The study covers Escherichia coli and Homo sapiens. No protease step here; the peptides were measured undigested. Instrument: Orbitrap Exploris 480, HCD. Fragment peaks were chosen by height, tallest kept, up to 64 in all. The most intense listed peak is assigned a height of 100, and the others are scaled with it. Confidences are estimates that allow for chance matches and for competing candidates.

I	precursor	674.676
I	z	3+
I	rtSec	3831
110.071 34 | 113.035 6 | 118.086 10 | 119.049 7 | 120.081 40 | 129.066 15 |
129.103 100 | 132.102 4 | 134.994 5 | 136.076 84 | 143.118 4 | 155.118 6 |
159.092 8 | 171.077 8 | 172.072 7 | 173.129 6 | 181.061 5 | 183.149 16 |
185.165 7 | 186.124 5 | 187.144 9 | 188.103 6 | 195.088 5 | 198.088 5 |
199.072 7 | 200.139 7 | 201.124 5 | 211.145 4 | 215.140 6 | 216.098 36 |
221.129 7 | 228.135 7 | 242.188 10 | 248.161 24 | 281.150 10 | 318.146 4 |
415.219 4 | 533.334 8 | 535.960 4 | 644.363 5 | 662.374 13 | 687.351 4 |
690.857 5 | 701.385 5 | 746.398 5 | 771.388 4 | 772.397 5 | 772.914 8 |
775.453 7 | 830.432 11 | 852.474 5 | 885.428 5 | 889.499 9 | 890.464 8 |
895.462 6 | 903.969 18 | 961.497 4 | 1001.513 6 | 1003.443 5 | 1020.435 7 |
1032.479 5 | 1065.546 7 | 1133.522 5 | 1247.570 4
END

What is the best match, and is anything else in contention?
TNFDAERDALNIETAIKT
Reliability: almost certain
Could also be: none found

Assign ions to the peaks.
y2 +KT: 248.161
y5 +TAI: 533.334
y6 +E: 662.374
y7 +I: 775.453
y8 +N: 889.499
y14++: 772.914
y15++ +D: 830.432
y16++ +F: 903.969
b2 +TN: 216.098
b9: 1020.435
b10 +L: 1133.522
b11 +N: 1247.570
y6-H2O: 644.363
y16-NH3++: 895.462
b2-H2O: 198.088
b2-NH3: 199.072
a2: 188.103
int. IETA: 415.219
F immonium: 120.081